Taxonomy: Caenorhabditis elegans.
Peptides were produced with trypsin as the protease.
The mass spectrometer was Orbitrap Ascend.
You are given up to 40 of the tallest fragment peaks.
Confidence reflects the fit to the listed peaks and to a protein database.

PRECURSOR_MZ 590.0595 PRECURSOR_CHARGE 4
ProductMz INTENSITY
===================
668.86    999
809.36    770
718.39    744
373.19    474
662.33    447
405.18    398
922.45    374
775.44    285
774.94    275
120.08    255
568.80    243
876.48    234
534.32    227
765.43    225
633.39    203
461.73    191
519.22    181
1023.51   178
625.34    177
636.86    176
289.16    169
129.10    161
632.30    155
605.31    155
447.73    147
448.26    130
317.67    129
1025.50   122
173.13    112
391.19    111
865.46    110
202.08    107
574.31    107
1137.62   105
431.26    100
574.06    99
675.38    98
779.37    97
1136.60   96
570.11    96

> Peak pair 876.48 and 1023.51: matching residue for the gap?
A gap of 147.03 fits methionine (M) with oxidation, residue mass 147.04.

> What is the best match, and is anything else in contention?
GVRDYAM[Oxidation]IVSLLM[Oxidation]NEVTSAKK
How sure: 0.99
Other possibilities: n/a

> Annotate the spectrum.
y5 534.32, y6 +V 633.39, y8 +NE 876.48, y9 +M[Oxidation] 1023.51, y10 +L 1136.60, y10++ 568.80, y11++ +L 625.34, y12++ +S 668.86, y13++ +V 718.39, y14++ +I 774.94, b6 662.33, b7 +M[Oxidation] 809.36, b7++ 405.18, b8 +I 922.45, b8++ 461.73, y12-CH4SO++ 636.86, a2 129.10, precursor-CH4SO++++ 574.06, precursor-CH4SO++++ iso1 574.31, y14++ iso1 775.44